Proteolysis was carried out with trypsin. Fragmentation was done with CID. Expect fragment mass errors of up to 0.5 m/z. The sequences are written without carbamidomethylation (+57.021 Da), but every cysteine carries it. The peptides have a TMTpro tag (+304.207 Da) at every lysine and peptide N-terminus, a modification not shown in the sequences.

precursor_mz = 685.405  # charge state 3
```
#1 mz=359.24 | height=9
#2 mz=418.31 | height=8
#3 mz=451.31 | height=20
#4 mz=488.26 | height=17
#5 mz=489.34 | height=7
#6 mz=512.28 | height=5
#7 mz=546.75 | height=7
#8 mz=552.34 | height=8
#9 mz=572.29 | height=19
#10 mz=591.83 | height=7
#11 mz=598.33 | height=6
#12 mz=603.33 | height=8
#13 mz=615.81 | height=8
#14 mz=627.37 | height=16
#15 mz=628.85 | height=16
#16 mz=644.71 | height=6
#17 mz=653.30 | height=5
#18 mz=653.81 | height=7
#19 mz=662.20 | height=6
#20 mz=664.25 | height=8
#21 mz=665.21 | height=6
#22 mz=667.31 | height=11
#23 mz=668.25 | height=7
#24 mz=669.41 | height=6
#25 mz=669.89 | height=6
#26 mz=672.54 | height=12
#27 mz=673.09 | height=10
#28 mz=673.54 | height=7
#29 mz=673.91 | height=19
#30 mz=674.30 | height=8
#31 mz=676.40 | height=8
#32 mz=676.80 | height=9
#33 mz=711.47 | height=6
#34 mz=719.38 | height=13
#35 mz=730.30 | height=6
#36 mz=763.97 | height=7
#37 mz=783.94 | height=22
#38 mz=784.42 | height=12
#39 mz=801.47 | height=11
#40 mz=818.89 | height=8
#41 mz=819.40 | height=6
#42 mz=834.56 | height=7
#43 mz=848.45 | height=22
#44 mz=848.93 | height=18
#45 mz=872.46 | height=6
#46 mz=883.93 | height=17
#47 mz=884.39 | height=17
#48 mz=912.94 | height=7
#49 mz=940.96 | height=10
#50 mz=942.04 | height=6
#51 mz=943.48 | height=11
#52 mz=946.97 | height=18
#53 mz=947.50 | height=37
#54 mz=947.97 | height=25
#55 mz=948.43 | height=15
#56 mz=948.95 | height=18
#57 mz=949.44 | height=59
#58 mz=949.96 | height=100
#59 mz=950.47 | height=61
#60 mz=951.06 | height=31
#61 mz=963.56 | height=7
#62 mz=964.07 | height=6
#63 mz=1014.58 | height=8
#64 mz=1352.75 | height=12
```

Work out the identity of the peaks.
y(3) (359.24), b(1) (418.31), y(4) (488.26), b(9)(2+) (591.83), b(10)(2+) (627.37), y(12)(2+) (628.85), y(13)(2+) (676.80), b(12)(2+) (719.38), b(13)(2+) or y(15)(2+) (783.94), y(7) (801.47), y(16)(2+) (818.89), b(14)(2+) (848.45), y(8) (872.46), b(15)(2+) (883.93), b(16)(2+) (940.96), y(9) (943.48), y(10) (1014.58), y(13) (1352.75)

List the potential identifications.
LAGRPQLAAALAEEALR, 99%

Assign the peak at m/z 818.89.
At m/z 818.89 the ion is y(16)(2+), which denotes the last 16 residues (AGRPQLAAALAEEALR), charge 2+.

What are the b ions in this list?
b1, b9, b10, b12, b14, b15 and b16.

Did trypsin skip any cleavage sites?
The peptide contains none.

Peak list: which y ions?
y3, y4, y7, y8, y9, y10, y12, y13 and y16.